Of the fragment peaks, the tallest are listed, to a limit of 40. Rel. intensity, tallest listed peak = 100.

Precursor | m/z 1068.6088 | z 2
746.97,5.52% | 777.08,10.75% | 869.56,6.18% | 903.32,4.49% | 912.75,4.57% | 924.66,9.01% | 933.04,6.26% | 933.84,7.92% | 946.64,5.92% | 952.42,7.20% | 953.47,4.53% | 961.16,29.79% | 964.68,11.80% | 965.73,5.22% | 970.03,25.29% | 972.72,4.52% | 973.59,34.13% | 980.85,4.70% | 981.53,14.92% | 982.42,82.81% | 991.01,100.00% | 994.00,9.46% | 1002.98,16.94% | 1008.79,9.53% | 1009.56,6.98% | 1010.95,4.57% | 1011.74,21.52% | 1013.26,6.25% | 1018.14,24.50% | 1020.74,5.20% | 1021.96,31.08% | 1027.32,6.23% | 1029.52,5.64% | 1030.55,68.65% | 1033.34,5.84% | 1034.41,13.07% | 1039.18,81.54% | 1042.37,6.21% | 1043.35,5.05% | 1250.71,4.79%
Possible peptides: {"DVIKEKRNQRPEVRAAAR": 0.90}
Modifications: none
Molecular formula: C89H158N34O27
Error: -0.2 ppm
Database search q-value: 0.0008
Neutral mass: 2135.203 Da
Cleavage: one end was not made by the enzyme
Fragment ions:
mz,ion
981.53,b17²⁺

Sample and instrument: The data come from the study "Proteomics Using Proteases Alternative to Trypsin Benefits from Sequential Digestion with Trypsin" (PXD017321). The sample is from Schizosaccharomyces pombe OY26. Note that the data were acquired on LTQ Orbitrap Elite with CID fragmentation. The fragment scans are low resolution (about ±0.5 m/z).